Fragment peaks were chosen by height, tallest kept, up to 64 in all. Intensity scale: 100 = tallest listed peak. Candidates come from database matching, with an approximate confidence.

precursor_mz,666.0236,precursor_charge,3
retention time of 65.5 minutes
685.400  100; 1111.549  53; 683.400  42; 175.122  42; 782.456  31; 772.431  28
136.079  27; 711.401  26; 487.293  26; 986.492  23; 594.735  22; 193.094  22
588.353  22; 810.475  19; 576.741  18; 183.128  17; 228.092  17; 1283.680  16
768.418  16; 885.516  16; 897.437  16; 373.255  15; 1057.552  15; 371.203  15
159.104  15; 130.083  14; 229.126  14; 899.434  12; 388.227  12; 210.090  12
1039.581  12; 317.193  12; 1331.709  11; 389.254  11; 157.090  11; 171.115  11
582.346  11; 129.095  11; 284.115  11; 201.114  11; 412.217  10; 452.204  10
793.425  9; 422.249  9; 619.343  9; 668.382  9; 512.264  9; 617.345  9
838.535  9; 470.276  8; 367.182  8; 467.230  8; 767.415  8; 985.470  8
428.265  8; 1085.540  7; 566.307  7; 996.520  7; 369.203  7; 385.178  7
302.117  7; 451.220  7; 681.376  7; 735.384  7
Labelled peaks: 175.122 (y1 +R), 317.193 (y3 +AA), 388.227 (y4 +A), 487.293 (y5 +V), 588.353 (y6 +T), 685.400 (y7 +P), 772.431 (y8 +S), 885.516 (y9 +L), 1057.552 (y11 +GD), 428.265 (b4), 711.401 (b6 +PW), 810.475 (b7 +V), 996.520 (b9 +EG), 1111.549 (b10 +D), 229.126 (y2-NH3), 371.203 (y4-NH3), 470.276 (y5-NH3), 668.382 (y7-NH3), 793.425 (b7-NH3), 683.400 (a6)
Peptide call: TLRGPWVEGDLSPTVAAAR, probability 99%
Mods: none; Mass error: -2.4 ppm; Intensity explained: 47%; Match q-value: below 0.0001; Protein: Fructose-1-phosphate kinase and related fructose-6-phosphate kinase (PfkB) (Cgl1932, Q8NP84); Taxon: Corynebacterium glutamicum; Observed mass: 1995.049 Da; Order not fixed by the main ion series: T1-G4, P5-W6

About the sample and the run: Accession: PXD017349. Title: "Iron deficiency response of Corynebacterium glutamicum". The sample was prepared from Corynebacterium glutamicum ATCC 13032. Conditions of this sample: strain: ATCC 13032; genotype: wild type; material: cells; medium: glucose minimal medium; time: late exponential phase; treatment: regular iron; dose: 36 µM iron. Proteolysis was carried out with trypsin. The mass spectrometer used for acquisition was TripleTOF 6600.